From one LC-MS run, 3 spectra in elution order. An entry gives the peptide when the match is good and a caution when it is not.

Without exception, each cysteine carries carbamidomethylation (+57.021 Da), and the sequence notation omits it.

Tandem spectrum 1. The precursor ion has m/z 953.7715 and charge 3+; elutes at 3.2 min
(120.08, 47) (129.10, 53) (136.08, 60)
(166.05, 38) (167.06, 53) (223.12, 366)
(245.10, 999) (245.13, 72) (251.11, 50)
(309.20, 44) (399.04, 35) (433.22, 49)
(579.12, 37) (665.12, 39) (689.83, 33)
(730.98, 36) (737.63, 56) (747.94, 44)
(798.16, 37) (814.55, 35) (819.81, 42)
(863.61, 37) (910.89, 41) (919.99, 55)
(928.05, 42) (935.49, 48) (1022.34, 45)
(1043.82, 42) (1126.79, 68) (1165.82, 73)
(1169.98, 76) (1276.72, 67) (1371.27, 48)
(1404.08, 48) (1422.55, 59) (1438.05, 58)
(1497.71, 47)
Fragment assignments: none made
Match: no reliable match

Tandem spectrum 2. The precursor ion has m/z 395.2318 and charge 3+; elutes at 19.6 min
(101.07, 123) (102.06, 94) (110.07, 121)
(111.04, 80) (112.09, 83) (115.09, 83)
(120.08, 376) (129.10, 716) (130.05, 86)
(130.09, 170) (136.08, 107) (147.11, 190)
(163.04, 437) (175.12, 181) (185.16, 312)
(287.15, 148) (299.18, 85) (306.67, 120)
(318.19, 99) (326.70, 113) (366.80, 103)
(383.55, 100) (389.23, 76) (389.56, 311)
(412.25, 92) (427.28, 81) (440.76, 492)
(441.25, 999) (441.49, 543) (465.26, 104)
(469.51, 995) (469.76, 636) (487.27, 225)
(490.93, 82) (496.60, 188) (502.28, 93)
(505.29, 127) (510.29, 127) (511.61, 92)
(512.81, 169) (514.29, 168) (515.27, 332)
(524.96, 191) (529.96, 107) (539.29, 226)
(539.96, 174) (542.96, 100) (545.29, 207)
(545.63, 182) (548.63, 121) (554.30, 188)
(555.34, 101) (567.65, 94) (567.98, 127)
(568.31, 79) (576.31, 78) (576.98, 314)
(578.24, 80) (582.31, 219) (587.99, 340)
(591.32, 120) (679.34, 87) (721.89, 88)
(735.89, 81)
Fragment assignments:
175.12 y1
412.25 y7 2+
440.76 y8 2+
515.27 b5
306.67 b6 2+
505.29 b9 2+
427.28 y3-NH3
555.34 y4-NH3
326.70 y5-NH3 2+
510.29 y9-NH3 2+
287.15 b2-NH3
389.23 p-H2O 3+
389.56 p-NH3 3+
101.07 Imm-Q
112.09 Imm-R-NH3
120.08 Imm-F
Match: FRGPGPQLRR
Probability correct: 0.90
Runners-up: none close

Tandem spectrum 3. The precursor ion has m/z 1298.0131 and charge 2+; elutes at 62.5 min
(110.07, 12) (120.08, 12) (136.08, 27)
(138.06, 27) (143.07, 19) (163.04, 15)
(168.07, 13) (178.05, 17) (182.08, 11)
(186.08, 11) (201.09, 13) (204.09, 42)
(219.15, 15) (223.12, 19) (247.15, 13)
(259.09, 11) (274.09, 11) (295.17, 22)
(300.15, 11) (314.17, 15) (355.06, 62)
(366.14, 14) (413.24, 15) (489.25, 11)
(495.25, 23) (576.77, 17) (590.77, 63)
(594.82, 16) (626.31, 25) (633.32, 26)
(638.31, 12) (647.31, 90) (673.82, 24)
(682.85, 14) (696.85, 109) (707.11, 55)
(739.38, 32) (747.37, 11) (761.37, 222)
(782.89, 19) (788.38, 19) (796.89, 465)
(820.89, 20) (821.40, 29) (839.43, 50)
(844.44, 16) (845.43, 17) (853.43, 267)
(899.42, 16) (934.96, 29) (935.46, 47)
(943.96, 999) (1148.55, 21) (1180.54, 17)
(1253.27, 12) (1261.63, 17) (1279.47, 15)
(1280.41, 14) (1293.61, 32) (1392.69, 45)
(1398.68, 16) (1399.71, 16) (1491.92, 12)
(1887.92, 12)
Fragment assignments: none made
Match: no confident match

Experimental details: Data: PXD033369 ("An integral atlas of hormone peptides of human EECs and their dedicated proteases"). Taxonomy: Homo sapiens. Sample details: genotype: CPE knockout. The peptides under study were measured in the absence of a protease digestion step. MS used: Orbitrap Exploris 480.